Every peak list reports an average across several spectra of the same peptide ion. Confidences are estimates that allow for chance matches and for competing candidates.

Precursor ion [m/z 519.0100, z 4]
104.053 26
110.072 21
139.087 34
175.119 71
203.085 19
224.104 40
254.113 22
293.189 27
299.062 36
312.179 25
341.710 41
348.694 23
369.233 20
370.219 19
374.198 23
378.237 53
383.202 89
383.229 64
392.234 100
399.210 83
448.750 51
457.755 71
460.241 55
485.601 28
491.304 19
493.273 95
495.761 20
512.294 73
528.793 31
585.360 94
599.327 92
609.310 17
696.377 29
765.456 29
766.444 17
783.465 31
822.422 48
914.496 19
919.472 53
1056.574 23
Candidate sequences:
* (itraq4)-RAVNPTMAAPGS(ph)PSLSHR, probability 99%
Modifications: an iTRAQ 4-plex tag on the N-terminus and phosphorylation on S12
Formula: C81[13C]3H142N28[15N]O28PS
Calculated mass: 2072.0108 Da
Taxon: Mus musculus
Matched peaks:
104.053 26 immonium M
110.072 21 immonium H
139.087 34 n/a
175.119 71 y(1)
203.085 19 internal MA
224.104 40 n/a
254.113 22 n/a
293.189 27 n/a
299.062 36 n/a
312.179 25 y(2)
341.710 41 b(5) 2+
348.694 23 y(6) 2+
369.233 20 n/a
370.219 19 n/a
374.198 23 n/a
378.237 53 n/a
383.202 89 y(7)-H3PO4 2+
383.229 64 b(6)-H2O 2+
392.234 100 b(6) 2+
399.210 83 y(3)
448.750 51 b(7)-H2O 2+
457.755 71 b(7) 2+
460.241 55 y(9)-H3PO4 2+
485.601 28 n/a
491.304 19 n/a
493.273 95 b(8) 2+
495.761 20 y(10)-H3PO4 2+
512.294 73 y(4)
528.793 31 b(9) 2+
585.360 94 b(4)
599.327 92 y(5)
609.310 17 n/a
696.377 29 y(6)
765.456 29 b(6)-H2O
766.444 17 n/a
783.465 31 b(6)
822.422 48 y(8)-H3PO4
914.496 19 b(7)
919.472 53 y(9)-H3PO4
1056.574 23 b(9)

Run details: The specimen is from Mus musculus. Fragmentation: HCD.